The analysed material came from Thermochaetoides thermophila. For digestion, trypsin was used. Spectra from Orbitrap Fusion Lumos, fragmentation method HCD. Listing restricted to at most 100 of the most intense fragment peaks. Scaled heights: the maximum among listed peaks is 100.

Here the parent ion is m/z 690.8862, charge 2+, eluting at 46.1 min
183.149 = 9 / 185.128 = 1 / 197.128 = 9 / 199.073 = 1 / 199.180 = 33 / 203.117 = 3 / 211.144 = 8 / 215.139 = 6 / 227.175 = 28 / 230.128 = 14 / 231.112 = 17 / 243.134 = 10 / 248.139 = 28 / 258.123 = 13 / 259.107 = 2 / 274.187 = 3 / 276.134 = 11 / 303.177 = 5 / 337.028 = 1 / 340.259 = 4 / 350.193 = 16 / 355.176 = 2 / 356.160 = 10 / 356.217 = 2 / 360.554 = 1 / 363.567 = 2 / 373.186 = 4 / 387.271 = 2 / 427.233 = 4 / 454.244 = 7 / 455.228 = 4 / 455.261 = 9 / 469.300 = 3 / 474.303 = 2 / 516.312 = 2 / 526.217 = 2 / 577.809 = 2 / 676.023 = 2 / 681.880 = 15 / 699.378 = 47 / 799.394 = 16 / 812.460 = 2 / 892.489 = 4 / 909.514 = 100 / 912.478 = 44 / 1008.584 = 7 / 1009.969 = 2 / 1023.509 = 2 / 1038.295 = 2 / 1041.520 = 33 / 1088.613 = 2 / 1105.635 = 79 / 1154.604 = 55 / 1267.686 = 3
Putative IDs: {"QFPVPLPGLEQR": 0.99}
Calculated mass: 1379.7561 Da
Share of listed intensity explained: 59%
Backbone bonds with an ion: 6 of 11
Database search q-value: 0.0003
Protein match: Membrane-spanning ATPase-like protein (CTHT_0034230, G0S654)
Taxon: Chaetomium thermophilum
Neutral mass: 1379.758 Da
Residues whose order the peaks leave open: Q1-F2, P7-E10, Q11-R12
Peak annotations:
  909.514 y8
  1105.635 y10
  699.378 y6
  248.139 a2
  350.193 y6++
  681.880 prec-H2O++
  258.123 b2-H2O
  276.134 b2
  356.160 b3-NH3
  243.134 int LE
  197.128 int PV
  183.149 int PL-CO
  455.261 y8++
  211.144 int PL
  454.244 b4-H2O
  1008.584 y9
  215.139 int LE-CO
  303.177 y2
  373.186 b3
  455.228 b4-NH3
  892.489 y8-NH3
  355.176 b3-H2O
  812.460 y7
  1088.613 y10-NH3
  259.107 b2-NH3